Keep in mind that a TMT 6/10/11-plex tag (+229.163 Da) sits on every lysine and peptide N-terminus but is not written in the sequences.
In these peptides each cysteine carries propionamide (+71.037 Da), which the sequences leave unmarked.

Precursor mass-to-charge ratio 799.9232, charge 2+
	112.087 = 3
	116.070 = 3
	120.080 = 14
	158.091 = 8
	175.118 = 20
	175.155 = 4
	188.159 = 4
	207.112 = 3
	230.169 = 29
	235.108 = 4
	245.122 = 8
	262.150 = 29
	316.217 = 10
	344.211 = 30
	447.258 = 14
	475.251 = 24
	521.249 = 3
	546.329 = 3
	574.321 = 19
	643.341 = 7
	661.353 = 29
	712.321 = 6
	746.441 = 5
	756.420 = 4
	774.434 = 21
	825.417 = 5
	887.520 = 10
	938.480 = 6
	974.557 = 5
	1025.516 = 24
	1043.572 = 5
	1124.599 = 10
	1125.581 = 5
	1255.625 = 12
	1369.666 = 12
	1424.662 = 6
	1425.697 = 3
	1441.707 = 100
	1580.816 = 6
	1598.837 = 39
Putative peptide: NMVSILSSFESR
P(correct): 99%
Mods: only the fixed ones
Chemical formula: C66[13C]4H116N17[15N]O22S
Calculated mass: 1597.8337 Da
Mass error: -1.1 ppm
Share of listed intensity explained: 74%
Cleavages seen: 9 of 11
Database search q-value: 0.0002
Order not fixed by the main ion series: S8-E10
Assigned peaks: 112.087 imm(R-17); 120.080 imm(F); 158.091 y1-17; 175.118 y1; 207.112 internal-SF-28; 230.169 tag ion; 235.108 internal-SF; 245.122 y2-17; 262.150 y2; 316.217 a1; 344.211 b1; 447.258 a2; 475.251 b2; 546.329 a3; 574.321 b3; 643.341 b4-18; 661.353 b4; 712.321 y6; 746.441 a5; 756.420 b5-18; 774.434 b5; 825.417 y7; 887.520 b6; 938.480 y8; 974.557 b7; 1025.516 y9; 1043.572 b8-18; 1124.599 y10; 1255.625 y11; 1598.837 precursor

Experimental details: Species of origin: Mus musculus. Digest: trypsin. Mass spectrometer: LTQ Orbitrap Velos. Peaks come from MaxQuant's processed lists, in which most multiply charged fragments are given as 1+.